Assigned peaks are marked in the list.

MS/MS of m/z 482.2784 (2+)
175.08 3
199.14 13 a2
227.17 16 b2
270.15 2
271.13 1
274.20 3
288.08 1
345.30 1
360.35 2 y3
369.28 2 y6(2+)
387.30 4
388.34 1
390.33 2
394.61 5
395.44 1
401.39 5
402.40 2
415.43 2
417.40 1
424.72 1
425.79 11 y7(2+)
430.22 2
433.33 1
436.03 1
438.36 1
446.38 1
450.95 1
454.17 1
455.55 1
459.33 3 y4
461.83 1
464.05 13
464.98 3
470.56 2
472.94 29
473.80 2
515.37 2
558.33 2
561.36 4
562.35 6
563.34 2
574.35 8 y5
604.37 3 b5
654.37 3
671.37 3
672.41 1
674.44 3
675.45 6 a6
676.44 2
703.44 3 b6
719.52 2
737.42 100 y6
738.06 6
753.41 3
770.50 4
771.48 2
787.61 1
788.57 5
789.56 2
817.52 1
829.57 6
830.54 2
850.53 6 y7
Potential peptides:
* ILYDVVNK 0.99
Modified residues: none
Formula: C45H74N10O13
Error: -1.5 ppm
Intensity explained: 52%
Bond coverage: 6 of 7
Order not shown by the fragments: N7-K8

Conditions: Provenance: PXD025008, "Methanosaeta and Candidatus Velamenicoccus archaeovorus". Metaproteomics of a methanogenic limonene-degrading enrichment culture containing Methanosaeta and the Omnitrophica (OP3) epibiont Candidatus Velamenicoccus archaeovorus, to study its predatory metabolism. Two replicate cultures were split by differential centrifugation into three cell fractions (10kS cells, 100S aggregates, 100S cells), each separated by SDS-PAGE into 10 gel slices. The sample: run type: fraction series; organism: Methanosaeta and Candidatus Velamenicoccus archaeovorus (enrichment culture); material: cells; medium: methanogenic medium with limonene as carbon source; extract: 10 000 S pellet (10kS cells); fraction: gel slice 01. Digested with trypsin. Fragment spectra were generated by CID and measured on LTQ Orbitrap Velos. Fragment m/z values are accurate only to about 0.5.